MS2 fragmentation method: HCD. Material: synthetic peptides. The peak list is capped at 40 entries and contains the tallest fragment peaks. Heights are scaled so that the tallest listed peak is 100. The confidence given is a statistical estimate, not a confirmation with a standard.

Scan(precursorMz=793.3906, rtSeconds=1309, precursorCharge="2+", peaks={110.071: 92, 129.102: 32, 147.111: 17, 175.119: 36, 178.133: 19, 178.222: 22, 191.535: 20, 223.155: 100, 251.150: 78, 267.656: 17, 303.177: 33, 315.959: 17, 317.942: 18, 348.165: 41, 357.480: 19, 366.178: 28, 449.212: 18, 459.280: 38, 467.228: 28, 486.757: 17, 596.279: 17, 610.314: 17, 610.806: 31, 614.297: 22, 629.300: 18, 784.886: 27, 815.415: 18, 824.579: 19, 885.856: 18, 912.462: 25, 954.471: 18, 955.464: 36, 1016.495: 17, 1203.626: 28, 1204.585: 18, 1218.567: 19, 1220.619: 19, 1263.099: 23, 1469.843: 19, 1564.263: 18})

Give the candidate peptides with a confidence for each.
HLDTFPTEADRQR
Estimated confidence: very strong

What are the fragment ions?
mz,ion
110.071,imm. H
175.119,y1
223.155,a2
251.150,b2
303.177,y2
348.165,b3-H2O
366.178,b3
449.212,b4-H2O
459.280,y3
467.228,b4
596.279,b5-H2O
610.806,y10++
614.297,b5
784.886,p-NH3++
954.471,y8-H2O
955.464,y8-NH3
1220.619,y10

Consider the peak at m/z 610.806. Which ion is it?
The ion at m/z 610.806 is y10++, corresponding to the last 10 residues (TFPTEADRQR), charge 2+.

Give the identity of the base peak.
The peak at m/z 223.155 is a2: the first 2 residues (HL), charge 1+, minus CO.

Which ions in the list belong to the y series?
y1, y2, y3 and y10.

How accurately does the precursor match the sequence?
The computed m/z is 793.3895; the error is therefore +1.4 ppm.